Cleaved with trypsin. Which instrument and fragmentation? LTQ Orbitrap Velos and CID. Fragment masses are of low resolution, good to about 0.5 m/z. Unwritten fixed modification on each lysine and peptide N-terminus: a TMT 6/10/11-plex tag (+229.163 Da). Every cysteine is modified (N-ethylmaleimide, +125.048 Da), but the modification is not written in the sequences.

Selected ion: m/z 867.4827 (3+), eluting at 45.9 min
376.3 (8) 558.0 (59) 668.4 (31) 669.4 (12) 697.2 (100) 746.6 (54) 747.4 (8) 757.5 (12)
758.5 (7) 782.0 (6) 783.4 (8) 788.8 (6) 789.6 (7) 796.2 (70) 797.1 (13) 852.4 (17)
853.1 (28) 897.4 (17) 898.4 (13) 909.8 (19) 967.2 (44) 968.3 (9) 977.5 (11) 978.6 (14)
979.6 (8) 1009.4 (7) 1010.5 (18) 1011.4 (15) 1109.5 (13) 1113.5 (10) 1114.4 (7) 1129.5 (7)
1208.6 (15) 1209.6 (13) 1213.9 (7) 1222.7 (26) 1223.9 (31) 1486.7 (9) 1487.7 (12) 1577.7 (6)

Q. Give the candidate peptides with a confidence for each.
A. {"NIQKGDYDVVINDYEK": 0.99}

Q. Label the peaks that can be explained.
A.
y1: 376.3
b6²⁺: 558.0
y3: 668.4
y3 M+1: 669.4
b8²⁺: 697.2
b9²⁺: 746.6
y4: 783.4
b10²⁺: 796.2
b11²⁺: 852.4
y5: 897.4
b12²⁺: 909.8
b13²⁺: 967.2
y6: 1010.5
y6 M+1: 1011.4
y7: 1109.5
b15²⁺: 1113.5
y15²⁺: 1129.5
y8: 1208.6
y8 M+1: 1209.6
y10: 1486.7

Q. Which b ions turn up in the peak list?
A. b6, b8, b9, b10, b11, b12, b13 and b15.